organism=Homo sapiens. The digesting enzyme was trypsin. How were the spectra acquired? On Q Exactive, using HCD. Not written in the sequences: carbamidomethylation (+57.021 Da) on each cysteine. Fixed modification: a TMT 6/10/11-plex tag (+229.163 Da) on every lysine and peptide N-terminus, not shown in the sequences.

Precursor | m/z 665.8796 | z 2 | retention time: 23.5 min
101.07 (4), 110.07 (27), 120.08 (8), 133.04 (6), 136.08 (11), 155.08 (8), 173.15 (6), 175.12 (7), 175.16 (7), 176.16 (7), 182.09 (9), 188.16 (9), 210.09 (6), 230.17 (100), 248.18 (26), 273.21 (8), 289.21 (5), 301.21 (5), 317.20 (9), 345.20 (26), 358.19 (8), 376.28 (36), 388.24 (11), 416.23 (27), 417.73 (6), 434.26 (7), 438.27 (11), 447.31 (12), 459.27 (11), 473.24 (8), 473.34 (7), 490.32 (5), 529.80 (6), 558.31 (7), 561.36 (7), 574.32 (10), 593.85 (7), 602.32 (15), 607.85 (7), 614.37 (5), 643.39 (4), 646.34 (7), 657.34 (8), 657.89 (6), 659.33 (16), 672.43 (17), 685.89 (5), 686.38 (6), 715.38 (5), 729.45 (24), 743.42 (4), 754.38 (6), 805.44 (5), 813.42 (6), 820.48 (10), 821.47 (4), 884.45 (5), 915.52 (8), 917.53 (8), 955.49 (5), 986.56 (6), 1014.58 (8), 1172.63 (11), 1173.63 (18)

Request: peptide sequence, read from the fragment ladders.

For the precursor at m/z 665.8796 in charge state 2+, the neutral mass is 1329.745 Da.

y ladder, read from the C-terminal end, beginning with water plus a proton (19.018):
y1 376.28: +357.26 = K(+229.16)
y2 447.31: +71.03 = A
y ion 672.43: +225.12 = a gap (could be P + Q, in either order)
y ion 729.45: +57.02 = G
y ion 915.52: +186.07 = W
y ion 986.56: +71.04 = A
Last y ion to whole peptide (MH+): 344.19 = D with the terminal +229.16

We read the b series from the N-terminus, starting from a proton (1.007):
b1 345.20: +344.19 = D with the terminal +229.16
b2 416.23: +71.03 = A
b3 602.32: +186.09 = W
b4 659.33: +57.01 = G
b ion 884.45: +225.12 = a gap (could be P + Q, in either order)
b ion 955.49: +71.04 = A
The whole peptide (MH+ - H2O) lies 357.25 above the last b ion, matching K(+229.16)

What the steps support is DAWG[gap 225.12]AK; they leave the rest open.

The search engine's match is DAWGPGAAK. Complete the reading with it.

- PGA: calculated 225.111, observed 225.12
Whole peptide: calculated 1329.745 Da, measured 1329.745.

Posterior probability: 99%
Labelled peaks:
230.17: tag ion
317.20: a1+
345.20: b1+
376.28: y1+
388.24: a2+
416.23: b2+
447.31: y2+
574.32: a3+
602.32: b3+
659.33: b4+
672.43: y5+
729.45: y6+
884.45: b7+
915.52: y7+
955.49: b8+
986.56: y8+